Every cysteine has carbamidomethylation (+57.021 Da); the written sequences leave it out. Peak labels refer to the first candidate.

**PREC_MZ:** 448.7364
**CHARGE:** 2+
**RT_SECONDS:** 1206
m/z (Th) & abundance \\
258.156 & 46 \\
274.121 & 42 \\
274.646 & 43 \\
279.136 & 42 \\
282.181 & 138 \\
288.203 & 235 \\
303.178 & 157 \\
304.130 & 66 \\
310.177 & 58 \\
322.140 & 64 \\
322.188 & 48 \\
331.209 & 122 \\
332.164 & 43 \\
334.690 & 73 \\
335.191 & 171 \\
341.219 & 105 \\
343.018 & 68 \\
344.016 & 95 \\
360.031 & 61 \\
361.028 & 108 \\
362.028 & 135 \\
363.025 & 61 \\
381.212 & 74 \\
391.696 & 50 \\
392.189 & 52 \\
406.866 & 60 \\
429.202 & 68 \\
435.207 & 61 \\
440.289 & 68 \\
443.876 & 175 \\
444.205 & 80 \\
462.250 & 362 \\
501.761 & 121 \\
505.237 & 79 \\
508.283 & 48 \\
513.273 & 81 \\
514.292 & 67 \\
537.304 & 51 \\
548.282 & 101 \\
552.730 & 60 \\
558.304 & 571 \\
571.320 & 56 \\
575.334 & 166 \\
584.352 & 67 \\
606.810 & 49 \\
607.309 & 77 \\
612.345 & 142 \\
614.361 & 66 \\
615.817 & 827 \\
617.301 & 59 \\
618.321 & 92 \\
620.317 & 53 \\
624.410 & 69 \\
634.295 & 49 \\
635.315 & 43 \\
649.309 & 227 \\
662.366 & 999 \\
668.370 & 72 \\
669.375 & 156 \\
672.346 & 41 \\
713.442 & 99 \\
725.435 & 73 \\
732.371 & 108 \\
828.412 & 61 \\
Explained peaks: 331.21 [y3 +VGR]; 462.25 [y4 +M]; 575.33 [y5 +L]; 662.37 [y6 +S]; 322.14 [b3 +AYS]; 558.30 [y5-17]; 304.13 [b3-18]; 332.16 [internal SLM]
Proposed peptide: AYSLMVGR (confidence 0.98)
Monoisotopic mass: 895.4586 Da
Backbone bonds with an ion: 4 of 7
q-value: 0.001
Order not shown by the fragments: A1-Y2, V6-R8

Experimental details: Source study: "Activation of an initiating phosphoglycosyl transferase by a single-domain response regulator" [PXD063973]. The sample derives from Myxococcus xanthus DK 1622. Recorded for this sample: strain: DK1622 background; material: cells. Protein cleavage by trypsin. Run on Orbitrap Exploris 480, fragmented with HCD.